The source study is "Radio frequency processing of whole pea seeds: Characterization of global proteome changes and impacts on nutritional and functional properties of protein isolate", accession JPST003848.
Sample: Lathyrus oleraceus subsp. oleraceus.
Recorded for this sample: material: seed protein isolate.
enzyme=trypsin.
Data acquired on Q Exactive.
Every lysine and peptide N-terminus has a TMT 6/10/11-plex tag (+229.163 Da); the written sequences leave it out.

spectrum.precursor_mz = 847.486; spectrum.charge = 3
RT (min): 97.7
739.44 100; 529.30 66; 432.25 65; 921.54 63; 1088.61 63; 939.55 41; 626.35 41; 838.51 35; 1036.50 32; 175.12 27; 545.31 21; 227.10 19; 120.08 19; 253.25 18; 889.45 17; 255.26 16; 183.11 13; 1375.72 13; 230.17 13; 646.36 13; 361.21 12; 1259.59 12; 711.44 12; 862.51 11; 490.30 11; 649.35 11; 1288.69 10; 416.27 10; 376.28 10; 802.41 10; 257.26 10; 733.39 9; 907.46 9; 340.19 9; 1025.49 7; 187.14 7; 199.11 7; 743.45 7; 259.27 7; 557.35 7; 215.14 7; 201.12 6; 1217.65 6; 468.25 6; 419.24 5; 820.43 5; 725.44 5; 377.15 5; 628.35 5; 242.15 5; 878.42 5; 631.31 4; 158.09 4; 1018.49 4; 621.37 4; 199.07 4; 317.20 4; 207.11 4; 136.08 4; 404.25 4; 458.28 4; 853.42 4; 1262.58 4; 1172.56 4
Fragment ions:
- 175.12: y1 +R
- 621.37: y5
- 862.51: y7 +IQ
- 1088.61: y9 +PE
- 1217.65: y10 +E
- 1288.69: y11 +A
- 1375.72: y12 +S
- 361.21: b1 +M
- 432.25: b2 +A
- 529.30: b3 +P
- 626.35: b4 +P
- 739.44: b5 +L
- 838.51: b6 +V
- 939.55: b7 +T
- 158.09: y1-NH3
- 921.54: b7-H2O
- 404.25: a2
- 711.44: a5
- 183.11: VT-H2O internal
- 187.14: TL-CO internal
- 199.11: EP-CO internal
- 201.12: VT internal
- 215.14: TL internal
- 227.10: EP internal
- 242.15: IQ internal
- 340.19: PEI internal
- 468.25: PEIQ internal
- 631.31: PEIQY internal
- 136.08: Imm-Y
- 230.17: tag ion
Assignment: MAPPLVTLLSAEPEIQYVALR (prob. 0.99)
Mods: only the fixed ones | Chemical formula: C114[13C]4H195N26[15N]O32S | Theoretical neutral mass: 2539.4287 Da | Matched intensity: 68% | Backbone bonds with an ion: 14 of 20 | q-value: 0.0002 | Order not shown by the fragments: P13-E14, I15-Q16, Y17-L20
Further peaks fit a co-eluting peptide: SVETSSSELMSFFNDMVLMR [z=3] - b2 416.27, y3 419.24, b3 545.31, b4 646.36, y5 649.35, b5 733.39, b6 820.43, y7 878.42, b7 907.46, y8 1025.49, b8 1036.50, y9 1172.56, y10 1259.59